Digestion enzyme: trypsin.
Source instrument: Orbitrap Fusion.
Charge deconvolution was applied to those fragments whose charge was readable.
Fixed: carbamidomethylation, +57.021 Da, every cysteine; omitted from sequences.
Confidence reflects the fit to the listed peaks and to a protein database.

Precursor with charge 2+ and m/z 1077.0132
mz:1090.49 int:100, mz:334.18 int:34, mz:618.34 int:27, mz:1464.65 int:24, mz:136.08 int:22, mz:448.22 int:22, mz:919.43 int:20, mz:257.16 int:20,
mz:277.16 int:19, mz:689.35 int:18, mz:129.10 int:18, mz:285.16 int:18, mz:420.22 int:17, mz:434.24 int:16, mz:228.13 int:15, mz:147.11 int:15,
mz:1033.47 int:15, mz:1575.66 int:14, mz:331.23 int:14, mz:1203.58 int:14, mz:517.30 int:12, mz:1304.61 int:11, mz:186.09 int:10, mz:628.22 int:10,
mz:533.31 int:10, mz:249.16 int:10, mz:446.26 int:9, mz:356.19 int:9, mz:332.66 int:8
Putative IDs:
* IYGAGVQCTIGNDADTADALK [very strong]
Modified residues: only the fixed ones; Chemical formula: C90H145N25O34S; Calculated monoisotopic mass: 2152.0106 Da; Share of listed intensity explained: 79%; Bonds covered: 13 of 20; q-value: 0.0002; Measured neutral mass: 2152.012 Da; Residues whose order the peaks leave open: I1-Y2, A4-Q7, D13-D15, A19-L20
Ions assigned: 129.10 y1-H2O, 136.08 Imm-Y, 147.11 y1, 186.09 internal GAG, 228.13 internal VQ, 249.16 a2, 277.16 b2, 285.16 internal GVQ, 331.23 y3, 334.18 b3, 356.19 internal AGVQ, 446.26 y4, 517.30 y5, 618.34 y6, 689.35 b7, 919.43 y9, 1033.47 y10, 1090.49 y11, 1203.58 y12, 1304.61 y13, 1464.65 y14